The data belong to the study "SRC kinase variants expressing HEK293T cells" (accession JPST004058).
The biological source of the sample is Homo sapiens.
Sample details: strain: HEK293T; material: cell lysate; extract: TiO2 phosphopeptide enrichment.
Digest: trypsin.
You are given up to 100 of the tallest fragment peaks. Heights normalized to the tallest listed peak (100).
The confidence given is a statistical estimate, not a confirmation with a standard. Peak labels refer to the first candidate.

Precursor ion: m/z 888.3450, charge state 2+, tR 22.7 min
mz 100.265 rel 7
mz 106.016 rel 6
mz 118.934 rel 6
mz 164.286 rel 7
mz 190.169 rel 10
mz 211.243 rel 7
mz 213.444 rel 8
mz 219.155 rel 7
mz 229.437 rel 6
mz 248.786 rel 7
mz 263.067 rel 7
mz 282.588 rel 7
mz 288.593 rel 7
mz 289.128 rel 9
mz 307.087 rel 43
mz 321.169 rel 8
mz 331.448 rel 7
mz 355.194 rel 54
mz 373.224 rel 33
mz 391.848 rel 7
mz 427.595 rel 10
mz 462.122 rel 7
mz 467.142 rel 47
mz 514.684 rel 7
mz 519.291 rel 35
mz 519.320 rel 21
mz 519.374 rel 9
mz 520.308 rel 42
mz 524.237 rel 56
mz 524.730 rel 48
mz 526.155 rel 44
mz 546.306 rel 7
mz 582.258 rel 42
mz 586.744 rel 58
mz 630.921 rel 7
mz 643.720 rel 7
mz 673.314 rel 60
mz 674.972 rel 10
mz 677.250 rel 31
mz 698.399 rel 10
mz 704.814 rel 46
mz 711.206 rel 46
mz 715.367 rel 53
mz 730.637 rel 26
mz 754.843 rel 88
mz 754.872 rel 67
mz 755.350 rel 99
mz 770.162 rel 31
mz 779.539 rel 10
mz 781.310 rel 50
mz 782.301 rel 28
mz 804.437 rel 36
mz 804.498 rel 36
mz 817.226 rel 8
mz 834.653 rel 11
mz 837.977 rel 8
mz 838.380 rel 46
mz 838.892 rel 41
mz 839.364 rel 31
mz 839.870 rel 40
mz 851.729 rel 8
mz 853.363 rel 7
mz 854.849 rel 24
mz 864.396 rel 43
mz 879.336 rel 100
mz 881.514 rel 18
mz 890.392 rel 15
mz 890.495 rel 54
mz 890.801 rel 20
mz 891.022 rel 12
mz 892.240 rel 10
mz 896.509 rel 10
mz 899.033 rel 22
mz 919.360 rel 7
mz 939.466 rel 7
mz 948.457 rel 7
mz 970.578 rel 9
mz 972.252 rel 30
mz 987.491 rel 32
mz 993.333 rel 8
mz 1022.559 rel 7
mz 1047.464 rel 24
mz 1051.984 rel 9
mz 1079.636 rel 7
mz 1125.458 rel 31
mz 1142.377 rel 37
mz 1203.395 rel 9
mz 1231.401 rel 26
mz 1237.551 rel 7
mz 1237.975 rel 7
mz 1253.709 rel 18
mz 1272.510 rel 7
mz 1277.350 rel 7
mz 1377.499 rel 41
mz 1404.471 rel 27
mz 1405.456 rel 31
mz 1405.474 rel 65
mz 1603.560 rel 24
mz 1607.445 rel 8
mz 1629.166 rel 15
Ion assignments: y3-NH3 355.194; b4-H2O 467.142; y4 519.291; y7++ 524.237; b6-H2O 711.206; y6 804.437; parent-H3PO4++ 839.364; parent-H3PO4++ isotope 839.870; parent-H2O++ 879.336; b7 972.252; y7 1047.464; b10 1404.471
Proposed sequence: (-17.03)-QEEDEDY(+79.97)REFPQK (prob. 90%)
Mods: cyclisation to pyroglutamate on the N-terminus and phosphorylation on Y7
Chemical formula: C73H103N18O32P
Cleavages seen: 4 of 12
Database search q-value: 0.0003
From protein: Zinc finger protein 512 (ZNF512, Q96ME7)
Taxon: Homo sapiens
Precursor neutral mass: 1774.675 Da
Order taken from the database: Q1-D6, R8-E9, P11-K13